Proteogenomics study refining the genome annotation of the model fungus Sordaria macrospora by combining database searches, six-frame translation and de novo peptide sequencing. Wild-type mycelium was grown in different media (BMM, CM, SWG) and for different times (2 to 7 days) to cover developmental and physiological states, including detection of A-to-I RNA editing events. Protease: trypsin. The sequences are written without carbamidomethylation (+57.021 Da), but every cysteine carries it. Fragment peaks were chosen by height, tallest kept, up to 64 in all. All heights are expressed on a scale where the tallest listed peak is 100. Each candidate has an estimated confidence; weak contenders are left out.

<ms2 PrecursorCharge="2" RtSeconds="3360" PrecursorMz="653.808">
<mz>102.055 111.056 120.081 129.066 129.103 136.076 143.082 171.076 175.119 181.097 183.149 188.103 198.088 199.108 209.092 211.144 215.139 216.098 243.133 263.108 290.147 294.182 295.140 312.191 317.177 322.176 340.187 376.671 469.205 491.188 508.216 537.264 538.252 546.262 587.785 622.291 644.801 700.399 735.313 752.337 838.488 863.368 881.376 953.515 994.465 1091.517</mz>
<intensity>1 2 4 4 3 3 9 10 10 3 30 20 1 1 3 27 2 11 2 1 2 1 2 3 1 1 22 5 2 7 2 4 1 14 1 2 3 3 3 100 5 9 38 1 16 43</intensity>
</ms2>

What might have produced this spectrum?
NTPLEPFW[Dioxidation]DR
Match confidence: strong, 90%

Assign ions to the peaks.
175.119 y1, 290.147 y2, 508.216 y3, 752.337 y5, 376.671 y5++, 881.376 y6, 994.465 y7, 1091.517 y8, 546.262 y8++, 216.098 b2, 491.188 y3-NH3, 735.313 y5-NH3, 863.368 y6-H2O, 587.785 y9-H2O++, 198.088 b2-H2O, 295.140 b3-H2O, 537.264 b5-H2O, 538.252 b5-NH3, 188.103 a2, 644.801 parent-H2O++, 181.097 internal-TP-H2O, 183.149 internal-PL-CO, 199.108 internal-TP, 211.144 internal-PL, 215.139 internal-LE-CO, 243.133 internal-LE, 294.182 internal-TPL-H2O, 312.191 internal-TPL, 322.176 internal-PLE-H2O, 340.187 internal-PLE, 102.055 immonium E, 120.081 immonium F

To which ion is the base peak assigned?
At m/z 752.337 the ion is y5, which denotes the last 5 residues (PFWDR), charge 1+.

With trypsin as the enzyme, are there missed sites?
The peptide contains none.

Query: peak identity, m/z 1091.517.
m/z 1091.517 is y8: the last 8 residues (PLEPFWDR), charge 1+.

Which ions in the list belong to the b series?
b2.